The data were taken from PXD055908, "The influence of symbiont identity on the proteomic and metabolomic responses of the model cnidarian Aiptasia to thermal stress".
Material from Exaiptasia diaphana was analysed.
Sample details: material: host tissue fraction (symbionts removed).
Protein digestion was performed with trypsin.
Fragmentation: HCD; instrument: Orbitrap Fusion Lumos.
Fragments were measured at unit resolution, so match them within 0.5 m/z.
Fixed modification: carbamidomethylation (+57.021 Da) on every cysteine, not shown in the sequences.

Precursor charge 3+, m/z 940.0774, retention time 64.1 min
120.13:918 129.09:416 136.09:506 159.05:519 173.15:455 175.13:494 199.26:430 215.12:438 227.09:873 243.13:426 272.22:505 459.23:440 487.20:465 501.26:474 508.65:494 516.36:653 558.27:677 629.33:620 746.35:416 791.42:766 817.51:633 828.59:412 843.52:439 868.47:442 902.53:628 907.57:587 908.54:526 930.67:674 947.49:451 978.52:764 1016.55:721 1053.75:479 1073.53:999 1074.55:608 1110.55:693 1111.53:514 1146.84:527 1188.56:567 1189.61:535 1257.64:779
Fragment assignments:
- imm F, 120.13
- imm Y, 136.09
- y1, 175.13
- y5, 516.36
- b10²⁺, 629.33
- y7, 791.42
- b8, 947.49
- y9, 1016.55
- y10, 1073.53
- y10 13C, 1074.55
- b9, 1110.55
- b9 13C, 1111.53
- y11, 1188.56
- y11 13C, 1189.61
- b10, 1257.64
Candidates, best first: {"IM(+15.99)FSHLSDYFPEFDGPQCDAQAAR": "90%"}
Modified residues: oxidation on M2
Error: -2.1 ppm
Cleavages seen: 9 of 23
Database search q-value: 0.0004
From protein: Guanine nucleotide-binding protein subunit alpha (A0A913Y0F6)
Protein positions: 277-300
Observed mass: 2817.210 Da
Residues whose order the peaks leave open: I1-D8, P11-F13, P16-Q17, C18-D19, A20-A23